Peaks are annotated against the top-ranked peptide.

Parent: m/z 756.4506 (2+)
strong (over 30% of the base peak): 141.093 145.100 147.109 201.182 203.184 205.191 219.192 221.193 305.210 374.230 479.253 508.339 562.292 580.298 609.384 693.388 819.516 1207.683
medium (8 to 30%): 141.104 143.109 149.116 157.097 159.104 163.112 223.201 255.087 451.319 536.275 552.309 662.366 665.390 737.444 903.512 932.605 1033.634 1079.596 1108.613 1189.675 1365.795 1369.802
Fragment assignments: y5 at 819.516; b3 at 693.388; b2 at 580.298; b1 at 479.253; b2-H2O at 562.292; cleaved tag at 305.210; y2 at 508.339; y3 at 609.384; y1 at 451.319; a3 at 665.390; a2 at 552.309; b5 at 903.512; y7 at 1033.634; y6 at 932.605
Best candidate: [iTRAQ8plex]-C[Propionamide]TLPLTGK[iTRAQ8plex] - probable
Molecular formula: C53[13C]14H118N16[15N]2O18S
Mass error: -9.0 ppm
Residues whose order the peaks leave open: P4-L5

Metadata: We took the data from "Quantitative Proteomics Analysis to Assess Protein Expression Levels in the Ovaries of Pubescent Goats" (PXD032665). This sample is of Capra hircus origin. Sample conditions: strain: Anhui white goat; material: ovary; itraq mix: prepubertal and pubertal ovaries. Protease for the digest: trypsin. Instrument used: Q Exactive HF.